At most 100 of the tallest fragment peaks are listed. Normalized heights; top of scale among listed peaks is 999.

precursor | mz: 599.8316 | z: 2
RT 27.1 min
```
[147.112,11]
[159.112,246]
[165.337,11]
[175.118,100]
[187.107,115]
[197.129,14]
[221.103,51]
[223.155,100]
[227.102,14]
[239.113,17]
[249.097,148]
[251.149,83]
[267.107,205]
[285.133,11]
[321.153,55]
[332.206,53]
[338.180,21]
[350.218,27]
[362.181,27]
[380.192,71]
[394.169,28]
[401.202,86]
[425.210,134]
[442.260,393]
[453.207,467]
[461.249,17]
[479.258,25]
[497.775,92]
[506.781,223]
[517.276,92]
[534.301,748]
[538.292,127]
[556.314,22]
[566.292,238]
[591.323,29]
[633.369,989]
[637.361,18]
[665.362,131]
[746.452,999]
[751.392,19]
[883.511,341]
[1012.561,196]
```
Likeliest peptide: SVEHIVPVYR [0.99]
Chemical formula: C55H87N15O15 | Theoretical neutral mass: 1197.6506 Da | Precursor mass error: -1.6 ppm | Cleavages seen: 8 of 9 | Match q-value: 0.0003 | Observed mass: 1197.649 Da | Termini: one end was not made by the enzyme | Residues whose order the peaks leave open: P7-V8
Assignments: {"159.11": "a2", "175.12": "y1", "187.11": "b2", "197.13": "internal-VP", "223.16": "internal-HI-CO", "239.11": "internal-EH-CO", "249.10": "internal-EH-H2O", "251.15": "internal-HI", "267.11": "internal-EH", "321.15": "y2-NH3", "338.18": "y2", "350.22": "internal-HIV", "362.18": "internal-EHI-H2O", "380.19": "internal-EHI", "425.21": "a4", "442.26": "y7++", "453.21": "b4", "479.26": "internal-VEHI", "497.78": "y8-H2O++", "506.78": "y8++", "517.28": "y4-NH3", "534.30": "y4", "538.29": "a5", "556.31": "y9++", "566.29": "b5", "633.37": "y5", "637.36": "a6", "665.36": "b6", "746.45": "y6", "883.51": "y7", "1012.56": "y8"}

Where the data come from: Origin (species): Arabidopsis thaliana. Digest: trypsin.